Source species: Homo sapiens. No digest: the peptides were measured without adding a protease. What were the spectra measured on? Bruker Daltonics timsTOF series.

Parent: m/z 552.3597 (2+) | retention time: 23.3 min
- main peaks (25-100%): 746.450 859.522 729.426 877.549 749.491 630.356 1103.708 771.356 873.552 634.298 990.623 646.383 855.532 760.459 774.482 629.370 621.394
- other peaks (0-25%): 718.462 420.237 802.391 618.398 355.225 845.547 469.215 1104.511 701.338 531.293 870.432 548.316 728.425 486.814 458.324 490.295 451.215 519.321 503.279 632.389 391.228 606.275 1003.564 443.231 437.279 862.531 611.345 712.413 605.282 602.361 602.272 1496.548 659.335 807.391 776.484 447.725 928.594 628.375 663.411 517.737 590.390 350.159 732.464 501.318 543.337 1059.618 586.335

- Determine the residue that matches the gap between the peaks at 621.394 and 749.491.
  The spacing of 128.097 matches lysine (K), whose residue mass is 128.095.

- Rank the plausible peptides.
    LIQKYKVVL (99%)

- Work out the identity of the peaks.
  355.225 is b3; 391.228 is internal YKV; 437.279 is b7(2+); 458.324 is y4; 486.814 is b8(2+); 490.295 is internal YKVV; 519.321 is internal KYKV; 548.316 is internal QKYK; 618.398 is a5; 621.394 is y5; 628.375 is b5-H2O; 629.370 is b5-NH3; 646.383 is b5; 732.464 is y6-NH3; 749.491 is y6; 774.482 is b6; 845.547 is a7; 855.532 is b7-H2O; 873.552 is b7; 877.549 is y7; 990.623 is y8; 1103.708 is parent
Further peaks fit a co-eluting peptide: AYVHMVTHF (2+), giving 602.272 is b5; 634.298 is y5; 701.338 is b6; 771.356 is y6; 802.391 is b7; 870.432 is y7